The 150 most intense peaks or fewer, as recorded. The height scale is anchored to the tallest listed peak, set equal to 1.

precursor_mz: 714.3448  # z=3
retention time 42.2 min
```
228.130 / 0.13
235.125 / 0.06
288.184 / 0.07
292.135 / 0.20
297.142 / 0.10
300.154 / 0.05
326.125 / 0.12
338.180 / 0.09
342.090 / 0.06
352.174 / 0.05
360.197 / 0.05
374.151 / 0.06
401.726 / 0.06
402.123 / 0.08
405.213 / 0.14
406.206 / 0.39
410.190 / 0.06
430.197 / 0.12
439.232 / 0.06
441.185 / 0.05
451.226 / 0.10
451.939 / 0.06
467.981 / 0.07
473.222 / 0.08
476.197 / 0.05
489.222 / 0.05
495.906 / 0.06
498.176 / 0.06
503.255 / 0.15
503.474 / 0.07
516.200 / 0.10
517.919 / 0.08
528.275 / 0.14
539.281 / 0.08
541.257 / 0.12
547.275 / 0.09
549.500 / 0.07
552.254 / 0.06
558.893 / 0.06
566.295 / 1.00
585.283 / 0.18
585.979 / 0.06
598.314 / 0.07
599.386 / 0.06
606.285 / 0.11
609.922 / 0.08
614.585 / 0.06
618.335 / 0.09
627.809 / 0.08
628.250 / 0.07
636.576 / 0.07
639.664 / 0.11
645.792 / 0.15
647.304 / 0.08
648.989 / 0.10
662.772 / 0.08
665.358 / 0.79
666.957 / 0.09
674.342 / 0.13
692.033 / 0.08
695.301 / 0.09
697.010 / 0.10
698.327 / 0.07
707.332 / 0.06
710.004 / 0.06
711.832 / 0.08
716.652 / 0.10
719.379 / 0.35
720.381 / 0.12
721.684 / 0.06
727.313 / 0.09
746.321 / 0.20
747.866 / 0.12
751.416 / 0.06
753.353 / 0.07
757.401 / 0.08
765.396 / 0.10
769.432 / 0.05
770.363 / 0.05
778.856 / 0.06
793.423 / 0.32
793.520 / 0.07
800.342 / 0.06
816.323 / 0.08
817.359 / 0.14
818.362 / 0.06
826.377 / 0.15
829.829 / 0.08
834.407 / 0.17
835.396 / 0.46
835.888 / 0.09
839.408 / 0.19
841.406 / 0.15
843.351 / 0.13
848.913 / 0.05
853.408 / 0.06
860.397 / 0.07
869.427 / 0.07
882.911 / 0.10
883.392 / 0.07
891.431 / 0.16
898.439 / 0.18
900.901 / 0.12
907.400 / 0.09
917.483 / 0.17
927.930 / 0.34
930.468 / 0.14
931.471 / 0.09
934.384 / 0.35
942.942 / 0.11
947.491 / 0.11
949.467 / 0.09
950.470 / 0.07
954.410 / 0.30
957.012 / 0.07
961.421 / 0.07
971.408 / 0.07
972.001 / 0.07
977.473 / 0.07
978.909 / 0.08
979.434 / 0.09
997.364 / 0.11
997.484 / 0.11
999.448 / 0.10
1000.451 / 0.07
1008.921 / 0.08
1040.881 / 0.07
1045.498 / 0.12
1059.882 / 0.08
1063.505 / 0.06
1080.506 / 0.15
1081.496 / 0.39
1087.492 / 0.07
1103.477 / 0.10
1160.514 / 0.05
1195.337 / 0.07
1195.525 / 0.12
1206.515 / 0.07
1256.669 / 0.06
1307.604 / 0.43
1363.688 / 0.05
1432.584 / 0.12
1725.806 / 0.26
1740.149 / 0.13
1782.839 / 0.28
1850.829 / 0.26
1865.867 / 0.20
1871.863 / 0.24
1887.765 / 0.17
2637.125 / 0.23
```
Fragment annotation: 566.30: y4, 665.36: y5, 1307.60: y11, 719.38: b6, 793.42: y6, 292.14: b2, 834.41: b7, 891.43: y7-NH3, 645.79: y11-NH3++, 1080.51: y9, 405.21: b3, 930.47: b8-NH3, 817.36: b7-NH3, 720.38: b6 13C, 430.20: internal SNLD, 606.29: b5, 947.49: b8, 931.47: b8-NH3 13C, 711.83: y12++, 860.40: y15-NH3++, 818.36: b7-NH3 13C
Possible peptides:
1) YQISNLDLNGDDQVDYLR, 0.99
Mods: none
Monoisotopic mass: 2140.0073 Da
Mass error: +2.5 ppm
Matched intensity: 26%
Observed mass: 2140.013 Da
Stretches of unproven order: Y1-Q2, S4-N5, G10-D12, D15-R18

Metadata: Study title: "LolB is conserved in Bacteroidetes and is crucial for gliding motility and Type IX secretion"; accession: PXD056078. The material is from Flavobacterium johnsoniae. Outer membrane fractions of Flavobacterium johnsoniae wild type and lolA1 or lolB1 deletion strains grown in rich CYE medium were compared by label-free proteomics. The aim was to see which outer membrane proteins and lipoproteins, especially gliding and Type IX secretion components, depend on LolA1 and LolB1. Cleavage enzyme: trypsin. The experiment used timsTOF Pro as its mass spectrometer.